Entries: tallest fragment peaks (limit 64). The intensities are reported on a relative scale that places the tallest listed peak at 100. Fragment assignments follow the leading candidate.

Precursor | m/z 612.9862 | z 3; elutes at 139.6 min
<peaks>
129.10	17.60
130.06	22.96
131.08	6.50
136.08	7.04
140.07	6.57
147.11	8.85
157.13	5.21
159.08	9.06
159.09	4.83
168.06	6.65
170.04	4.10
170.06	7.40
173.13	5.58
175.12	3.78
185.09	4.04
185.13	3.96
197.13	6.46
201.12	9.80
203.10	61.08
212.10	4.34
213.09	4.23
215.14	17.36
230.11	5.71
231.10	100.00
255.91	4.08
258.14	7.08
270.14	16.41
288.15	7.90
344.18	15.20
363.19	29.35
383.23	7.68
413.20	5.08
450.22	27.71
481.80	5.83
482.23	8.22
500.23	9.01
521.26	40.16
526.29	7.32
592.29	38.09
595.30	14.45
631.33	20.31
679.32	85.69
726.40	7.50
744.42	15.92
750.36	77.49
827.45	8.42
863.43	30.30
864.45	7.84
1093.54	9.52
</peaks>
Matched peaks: y1+ at 147.11, y3+ at 363.19, y4+ at 450.22, y5+ at 521.26, y6+ at 592.29, y7+ at 679.32, y8+ at 750.36, y11+ at 1093.54, b2+ at 231.10, b3+ at 344.18, b6+ at 631.33, b7+ at 744.42, y1-H2O+ at 129.10, y2-H2O+ at 258.14, y12-NH3++ at 595.30, b2-H2O+ at 213.09, b5-H2O+ at 500.23, b7-H2O+ at 726.40, b8-H2O+ at 827.45, a2+ at 203.10, internal AS-CO at 131.08, internal LA-CO at 157.13, internal AS at 159.08, internal LS-CO at 173.13, internal LA at 185.13, internal IT-H2O at 197.13, internal LS at 201.12, internal ASA-H2O at 212.10, internal IT at 215.14, internal ASA at 230.11, internal LSS-H2O at 270.14, internal LSS at 288.15
Plausible peptides: {"TELSSLITELASAASSEK": "very high"}
Mods: none
Theoretical neutral mass: 1835.9364 Da
Bonds covered: 11 of 17
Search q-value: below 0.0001
Order not shown by the fragments: T1-E2, S4-L6, T8-L10, S16-E17

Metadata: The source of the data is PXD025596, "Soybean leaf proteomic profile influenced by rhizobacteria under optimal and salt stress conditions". Sampled organism(s): Glycine max. Conditions of this sample: material: leaf; setting: growth chamber, vermiculite; time: 28 days after planting. Proteins were digested with trypsin. Acquisition instrument: Q Exactive HF.